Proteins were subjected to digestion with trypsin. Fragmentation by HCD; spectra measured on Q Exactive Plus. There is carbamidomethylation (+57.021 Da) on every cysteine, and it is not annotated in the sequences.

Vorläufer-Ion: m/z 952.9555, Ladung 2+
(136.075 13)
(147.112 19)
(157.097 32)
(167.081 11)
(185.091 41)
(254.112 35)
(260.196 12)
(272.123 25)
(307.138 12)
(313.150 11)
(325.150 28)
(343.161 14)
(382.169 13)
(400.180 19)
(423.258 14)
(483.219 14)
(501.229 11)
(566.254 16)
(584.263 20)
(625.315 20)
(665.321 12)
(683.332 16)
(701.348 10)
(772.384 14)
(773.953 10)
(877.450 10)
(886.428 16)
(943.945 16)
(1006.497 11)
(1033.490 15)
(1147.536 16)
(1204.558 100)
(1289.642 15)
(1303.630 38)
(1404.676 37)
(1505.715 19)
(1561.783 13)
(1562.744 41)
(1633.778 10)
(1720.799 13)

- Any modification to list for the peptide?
  Negative.

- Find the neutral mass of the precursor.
  Taking the proton mass 1.00728 off the m/z and then multiplying by 2 gives 1903.896 Da.

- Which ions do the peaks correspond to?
  147.112 → y1 +K
260.196 → y2 +L
423.258 → y3 +Y
625.315 → y5 +SD
772.384 → y6 +F
886.428 → y7 +N
1033.490 → y8 +F
1147.536 → y9 +N
1204.558 → y10 +G
1303.630 → y11 +V
1404.676 → y12 +T
1505.715 → y13 +T
1562.744 → y14 +G
1633.778 → y15 +A
1720.799 → y16 +S
185.091 → b2 +SP
272.123 → b3 +S
343.161 → b4 +A
400.180 → b5 +G
501.229 → b6 +T
701.348 → b8 +TV
167.081 → b2-18
254.112 → b3-18
325.150 → b4-18
382.169 → b5-18
483.219 → b6-18
584.263 → b7-18
683.332 → b8-18
157.097 → a2
943.945 → precursor-18^2
313.150 → internal PSAG
136.075 → immonium Y

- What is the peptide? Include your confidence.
  1. SPSAGTTVGNFNFSDYLK - 99%

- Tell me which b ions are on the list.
  b2, b3, b4, b5, b6 and b8.

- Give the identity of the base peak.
  Ion: y10. m/z: 1204.558. Corresponds to the last 10 residues (GNFNFSDYLK), charge 1+.

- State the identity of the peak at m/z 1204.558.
  The identity of the m/z 1204.558 peak is y10: the last 10 residues (GNFNFSDYLK), charge 1+.

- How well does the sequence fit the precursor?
  Since the calculated m/z is 952.9549, the error works out to +0.7 ppm.